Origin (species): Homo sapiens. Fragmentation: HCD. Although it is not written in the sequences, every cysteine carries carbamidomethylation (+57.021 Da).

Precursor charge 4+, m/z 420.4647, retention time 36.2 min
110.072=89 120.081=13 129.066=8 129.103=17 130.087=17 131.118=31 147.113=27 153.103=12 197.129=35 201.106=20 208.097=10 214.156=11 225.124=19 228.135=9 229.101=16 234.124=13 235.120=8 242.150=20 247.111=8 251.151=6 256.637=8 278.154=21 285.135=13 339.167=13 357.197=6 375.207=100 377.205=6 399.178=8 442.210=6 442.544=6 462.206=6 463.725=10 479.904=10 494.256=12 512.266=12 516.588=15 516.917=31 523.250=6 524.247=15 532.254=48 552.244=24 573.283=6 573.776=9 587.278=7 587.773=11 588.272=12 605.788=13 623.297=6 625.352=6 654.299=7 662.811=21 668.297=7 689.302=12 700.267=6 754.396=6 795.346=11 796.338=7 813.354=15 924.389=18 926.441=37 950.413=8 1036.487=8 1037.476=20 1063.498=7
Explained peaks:
375.207 y3
110.072 imm. H
532.254 y9^2
926.441 y8
147.113 y1
278.154 y2
662.811 y11^2
242.150 b2
201.106 internal PM-CO
1037.476 b9-NH3
225.124 b2-NH3
130.087 y1-NH3
129.103 y1-H2O
229.101 internal PM
605.788 y10^2
120.081 imm. F
285.135 internal FH
512.266 y4
494.256 y4-H2O
214.156 a2
463.725 y8^2
479.904 y12^3
228.135 internal IN
235.120 internal HP
256.637 y4^2
399.178 internal NFH
1036.487 b9-H2O
1063.498 y9
654.299 y11-NH3^2
251.151 internal LH
625.352 y5
442.544 y11^3 M+1
357.197 y3-H2O
442.210 y11^3
523.250 y9-H2O^2
754.396 y6
377.205 b6^2
Likeliest peptide: LQINFHGDELHPMK (0.99)
PTMs: none; Share of listed intensity explained: 65%; Bond coverage: 11 of 13; Protein match: Probable imidazolonepropionase (AMDHD1, Q96NU7); Position in protein: 255-268; Protein's organism: Homo sapiens; Order not fixed by the main ion series: L1-Q2, G7-D8